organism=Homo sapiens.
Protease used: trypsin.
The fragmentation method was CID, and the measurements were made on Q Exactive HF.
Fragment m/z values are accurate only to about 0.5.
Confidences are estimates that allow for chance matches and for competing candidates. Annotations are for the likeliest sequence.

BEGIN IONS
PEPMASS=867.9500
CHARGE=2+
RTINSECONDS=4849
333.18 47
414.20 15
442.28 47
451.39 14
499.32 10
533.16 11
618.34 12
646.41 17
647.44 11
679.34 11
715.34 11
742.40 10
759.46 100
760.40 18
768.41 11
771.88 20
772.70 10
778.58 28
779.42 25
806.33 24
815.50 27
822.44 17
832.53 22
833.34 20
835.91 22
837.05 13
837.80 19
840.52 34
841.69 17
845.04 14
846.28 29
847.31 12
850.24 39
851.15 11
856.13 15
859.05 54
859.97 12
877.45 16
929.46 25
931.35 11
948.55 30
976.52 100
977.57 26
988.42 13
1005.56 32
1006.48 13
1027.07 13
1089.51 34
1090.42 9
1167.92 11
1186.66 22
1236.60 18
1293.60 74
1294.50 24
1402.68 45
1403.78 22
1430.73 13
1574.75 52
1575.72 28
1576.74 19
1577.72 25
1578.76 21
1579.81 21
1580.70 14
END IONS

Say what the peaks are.
y3	333.18
a1	414.20
b1	442.28
b2	499.32
a3	618.34
b3	646.41
y7-NH3	742.40
y7	759.46
y7 13C	760.40
b4	806.33
precursor-H2O(2+)	859.05
y9	929.46
b6	976.52
b6 13C	977.57
y10	1089.51
y10 13C	1090.42
b8	1186.66
y11	1236.60
y12	1293.60
y12 13C	1294.50
b10	1402.68
b10 13C	1403.78

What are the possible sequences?
[+304.2071]-HGFC[+57.0215]GIPITDTGR - confident, 99%

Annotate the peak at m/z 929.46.
The ion y9 gives the peak at m/z 929.46; it corresponds to the last 9 residues (GIPITDTGR), charge 1+.